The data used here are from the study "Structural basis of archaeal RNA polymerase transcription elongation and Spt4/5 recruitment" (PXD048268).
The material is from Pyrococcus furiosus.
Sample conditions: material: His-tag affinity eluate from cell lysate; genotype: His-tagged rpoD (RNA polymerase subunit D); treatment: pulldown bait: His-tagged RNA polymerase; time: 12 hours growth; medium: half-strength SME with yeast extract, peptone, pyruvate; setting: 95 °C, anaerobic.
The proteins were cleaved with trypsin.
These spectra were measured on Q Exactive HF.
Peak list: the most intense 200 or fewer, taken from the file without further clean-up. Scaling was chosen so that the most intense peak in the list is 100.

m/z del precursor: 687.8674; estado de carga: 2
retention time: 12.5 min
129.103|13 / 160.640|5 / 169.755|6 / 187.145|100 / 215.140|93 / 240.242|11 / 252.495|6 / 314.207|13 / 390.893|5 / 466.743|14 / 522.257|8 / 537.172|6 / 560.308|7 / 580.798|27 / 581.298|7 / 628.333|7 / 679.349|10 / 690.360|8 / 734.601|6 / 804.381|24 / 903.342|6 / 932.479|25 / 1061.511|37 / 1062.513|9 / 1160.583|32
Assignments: {"560.308": "y(4)", "804.381": "y(6)", "932.479": "y(7)", "466.743": "y(7)^2", "1061.511": "y(8)", "1160.583": "y(9)", "580.798": "y(9)^2", "215.140": "b(2)", "314.207": "b(3)", "129.103": "y(1)-H2O", "522.257": "y(8)-H2O^2", "628.333": "y(10)-H2O^2", "187.145": "a(2)", "679.349": "precursor-NH3^2", "581.298": "y(9)^2 iso1", "1062.513": "y(8) iso1"}
Candidate sequences: {"TLVEKDERQEK": "confident, 99%"}
Modified residues: none; Matched intensity: 88%; Species: Pyrococcus furiosus; Observed mass: 1373.720 Da; Residues whose order the peaks leave open: T1-L2, D6-E7, R8-K11